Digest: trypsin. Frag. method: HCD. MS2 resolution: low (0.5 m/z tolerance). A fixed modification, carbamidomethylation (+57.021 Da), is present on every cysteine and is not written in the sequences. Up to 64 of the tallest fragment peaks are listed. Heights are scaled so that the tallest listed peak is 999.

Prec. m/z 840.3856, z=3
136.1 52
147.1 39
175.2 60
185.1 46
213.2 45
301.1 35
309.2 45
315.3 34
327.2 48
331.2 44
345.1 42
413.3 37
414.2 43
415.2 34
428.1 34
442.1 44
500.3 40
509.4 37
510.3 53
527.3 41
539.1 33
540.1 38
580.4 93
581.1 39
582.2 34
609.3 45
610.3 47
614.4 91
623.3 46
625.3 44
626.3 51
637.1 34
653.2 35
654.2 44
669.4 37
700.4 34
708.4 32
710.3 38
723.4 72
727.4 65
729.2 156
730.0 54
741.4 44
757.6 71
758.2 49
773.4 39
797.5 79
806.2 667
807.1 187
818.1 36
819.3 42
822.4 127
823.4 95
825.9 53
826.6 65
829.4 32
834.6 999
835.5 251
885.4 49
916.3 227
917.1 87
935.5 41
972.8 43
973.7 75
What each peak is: 175.2: y1 +R | 580.4: y9²⁺ | 729.2: y12²⁺ +PSL | 806.2: y14²⁺ +PG | 916.3: y16²⁺ +YG | 345.1: b3 +ETN | 442.1: b4-H2O | 136.1: imm. Y
Putative IDs:
  ETNDDNYGPGPSLRPPNVACW[Trp->Kynurenin]R, likely, 65%
Precursor neutral mass: 2518.135 Da